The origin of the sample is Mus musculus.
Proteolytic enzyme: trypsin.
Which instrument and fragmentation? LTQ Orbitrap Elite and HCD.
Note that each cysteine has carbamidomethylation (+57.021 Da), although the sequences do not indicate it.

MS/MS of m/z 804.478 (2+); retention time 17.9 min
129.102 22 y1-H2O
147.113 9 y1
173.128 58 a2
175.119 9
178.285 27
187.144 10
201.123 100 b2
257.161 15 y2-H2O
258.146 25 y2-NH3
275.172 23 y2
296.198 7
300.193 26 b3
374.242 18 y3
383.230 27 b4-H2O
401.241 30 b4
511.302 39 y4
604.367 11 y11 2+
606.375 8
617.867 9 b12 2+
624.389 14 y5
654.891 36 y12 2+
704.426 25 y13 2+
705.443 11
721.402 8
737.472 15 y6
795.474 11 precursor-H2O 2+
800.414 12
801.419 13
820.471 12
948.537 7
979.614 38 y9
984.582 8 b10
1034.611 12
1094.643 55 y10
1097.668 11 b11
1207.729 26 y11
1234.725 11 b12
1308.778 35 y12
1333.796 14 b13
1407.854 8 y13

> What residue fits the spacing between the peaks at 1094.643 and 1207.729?
The gap comes to 113.086. The residue that fits is leucine or isoleucine (L/I), residue mass 113.084.

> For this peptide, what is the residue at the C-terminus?
Lysine, written K.

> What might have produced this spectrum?
SLVTLDGGKLIHVQK (prob. 99%)

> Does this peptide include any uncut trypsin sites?
1, C-terminal to K9.